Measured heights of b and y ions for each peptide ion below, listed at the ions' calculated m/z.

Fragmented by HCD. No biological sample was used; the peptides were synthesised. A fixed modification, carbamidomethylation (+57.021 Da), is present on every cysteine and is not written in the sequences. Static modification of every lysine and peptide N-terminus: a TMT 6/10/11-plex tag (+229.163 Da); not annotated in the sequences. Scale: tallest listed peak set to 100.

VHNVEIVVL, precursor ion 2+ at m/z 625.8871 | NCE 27
231.170 Th / 9 "y2",
330.239 Th / 1 "y3",
340.208 Th / 5 "b4++",
404.729 Th / 56 "b5++",
461.271 Th / 100 "b6++",
461.771 Th / 51 "y8++",
510.806 Th / 46 "b7++",
560.340 Th / 5 "b8++",
679.409 Th / 1 "b4",
808.451 Th / 3 "b5",
921.536 Th / 3 "b6",
922.536 Th / 2 "y8",
1020.604 Th / 3 "b7"

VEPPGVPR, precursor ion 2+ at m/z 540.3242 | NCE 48
175.119 Th / 32 "y1",
263.161 Th / 2 "y5++",
272.172 Th / 47 "y2",
329.239 Th / 54 "b1",
371.240 Th / 4 "y3",
428.262 Th / 12 "y4",
458.281 Th / 93 "b2",
525.314 Th / 19 "y5",
555.334 Th / 23 "b3",
622.367 Th / 100 "y6",
652.387 Th / 3 "b4",
709.408 Th / 29 "b5",
751.410 Th / 3 "y7",
808.477 Th / 2 "b6"

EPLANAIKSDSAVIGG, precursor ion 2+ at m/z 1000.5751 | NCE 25
359.213 Th / 22 "b1",
569.350 Th / 2 "b3",
640.387 Th / 4 "b4",
648.408 Th / 5 "b8++",
691.924 Th / 2 "b9++",
749.438 Th / 43 "b10++",
754.430 Th / 2 "b5",
792.953 Th / 5 "b11++",
821.472 Th / 11 "y15++",
825.467 Th / 2 "b6",
828.472 Th / 18 "b12++",
878.006 Th / 68 "b13++",
934.548 Th / 100 "b14++",
938.551 Th / 4 "b7",
963.059 Th / 22 "b15++",
1062.599 Th / 5 "y9",
1175.683 Th / 3 "y10",
1246.720 Th / 2 "y11",
1360.763 Th / 3 "y12",
1431.800 Th / 2 "y13",
1641.937 Th / 11 "y15"

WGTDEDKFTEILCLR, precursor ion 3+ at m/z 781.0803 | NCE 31
175.119 Th / 21 "y1",
288.203 Th / 3 "y2",
416.250 Th / 10 "b1",
448.234 Th / 3 "y3",
645.840 Th / 6 "b7++",
674.402 Th / 4 "y5",
689.346 Th / 29 "b4",
704.913 Th / 100 "y9++",
719.374 Th / 13 "b8++",
762.426 Th / 22 "y10++",
769.898 Th / 7 "b9++",
826.948 Th / 53 "y11++",
834.419 Th / 29 "b10++",
884.461 Th / 6 "y12++",
890.962 Th / 19 "b11++",
933.415 Th / 36 "b6",
934.985 Th / 5 "y13++",
947.504 Th / 26 "b12++",
963.496 Th / 37 "y14++",
1027.519 Th / 22 "b13++",
1084.061 Th / 19 "b14++"

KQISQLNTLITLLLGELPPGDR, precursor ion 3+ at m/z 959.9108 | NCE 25
541.273 Th / 100 "y5",
742.964 Th / 17 "b9++",
799.506 Th / 33 "b10++",
840.421 Th / 50 "y8",
850.030 Th / 33 "b11++",
906.572 Th / 33 "b12++",
953.505 Th / 33 "y9",
963.114 Th / 67 "b13++",
1019.656 Th / 50 "b14++",
1048.166 Th / 17 "b15++",
1066.589 Th / 17 "y10",
1112.688 Th / 50 "b16++",
1169.230 Th / 100 "b17++",
1280.721 Th / 17 "y12"